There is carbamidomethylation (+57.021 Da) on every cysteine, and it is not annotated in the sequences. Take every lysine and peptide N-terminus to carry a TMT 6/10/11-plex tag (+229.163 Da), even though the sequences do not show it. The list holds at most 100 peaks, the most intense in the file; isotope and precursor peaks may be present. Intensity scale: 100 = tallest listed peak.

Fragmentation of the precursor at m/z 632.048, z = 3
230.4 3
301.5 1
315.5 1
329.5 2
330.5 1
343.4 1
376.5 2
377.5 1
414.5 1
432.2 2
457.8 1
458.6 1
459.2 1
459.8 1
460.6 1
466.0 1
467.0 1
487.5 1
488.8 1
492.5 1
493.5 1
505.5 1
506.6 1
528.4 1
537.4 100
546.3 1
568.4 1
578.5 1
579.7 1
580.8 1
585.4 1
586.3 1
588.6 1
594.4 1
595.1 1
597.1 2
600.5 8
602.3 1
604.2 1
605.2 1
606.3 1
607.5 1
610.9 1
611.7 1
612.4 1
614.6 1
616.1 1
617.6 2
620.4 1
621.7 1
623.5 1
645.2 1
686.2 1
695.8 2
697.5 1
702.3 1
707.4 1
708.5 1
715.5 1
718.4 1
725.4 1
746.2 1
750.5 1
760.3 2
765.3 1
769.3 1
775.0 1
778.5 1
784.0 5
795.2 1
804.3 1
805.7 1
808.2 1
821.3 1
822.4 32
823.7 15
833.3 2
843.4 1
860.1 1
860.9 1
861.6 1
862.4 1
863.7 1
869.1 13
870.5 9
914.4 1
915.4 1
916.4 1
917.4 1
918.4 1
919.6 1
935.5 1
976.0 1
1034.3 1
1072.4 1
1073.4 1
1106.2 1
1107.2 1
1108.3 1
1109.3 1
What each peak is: 760.3 -> b9++, 822.4 -> b5
What it could be:
1) VYNTDPLKEK 99%
Modifications: only the fixed ones
Elemental formula: C78[13C]12H147N16[15N]3O24
Matched intensity: 14%
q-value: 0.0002
From protein: WD repeat domain phosphoinositide-interacting protein 3 (WDR45B, Q5MNZ6)
Protein positions: 35-44
Precursor neutral mass: 1893.122 Da
Stretches of unproven order: V1-D5, P6-E9

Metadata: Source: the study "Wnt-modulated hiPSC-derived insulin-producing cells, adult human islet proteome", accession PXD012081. Taxon: Homo sapiens. Recorded for this sample: run type: fraction series; material: hiPSC-derived pancreatic endocrine cells and adult pancreatic islets (mixed in TMT pool); extract: basic pH reversed-phase peptide fraction. Digested with trypsin. Instrument: Orbitrap Fusion; fragmentation: CID. Fragments were measured at unit resolution, so match them within 0.5 m/z.